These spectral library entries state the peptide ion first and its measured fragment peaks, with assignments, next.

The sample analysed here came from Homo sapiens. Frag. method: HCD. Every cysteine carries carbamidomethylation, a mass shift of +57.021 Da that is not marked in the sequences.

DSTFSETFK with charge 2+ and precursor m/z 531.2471
115.0511 34
120.0819 540 imm F
129.1035 302 y1-H2O
130.0511 205
130.0873 232 y1-NH3
135.0482 32
139.0509 109
143.0826 42
147.1140 327 y1
157.0619 296
167.0203 111
171.0774 33
175.0728 489 a2
175.1211 55
177.1033 36
185.0569 117 b2-H2O
203.0680 127 b2
203.1195 132
213.0877 29
217.0826 40 int SE
221.1302 392 int TF-CO
222.0886 137
231.1147 121 int TF-H2O
240.0999 229
241.0828 37
249.1250 106 int TF
250.0830 36
258.1109 56
268.0947 263
276.1719 99 y2-H2O
286.1048 316 b3-H2O
294.1835 260 y2
300.1230 149 int SET-H2O
301.1227 34
318.1351 136 int SET
354.0515 50
369.1585 92
376.1537 29
395.2321 414 y3
404.1486 34
421.2124 29 y7-H2O++
421.7122 44
429.1800 32
447.1942 118
465.2029 50 int TFSE
487.1864 32
488.2589 29
505.1970 48
506.2649 111 y4-H2O
524.2773 93 y4
548.2462 31
593.2952 124 y5-H2O
611.3085 999 y5
621.2920 33
622.3050 39
689.3853 31
695.3186 36
740.3683 105 y6-H2O
758.3785 726 y6
786.4562 30
798.3696 211
841.4203 38 y7-H2O
855.9861 29
859.4277 295 y7
Assignment confidence: 0.99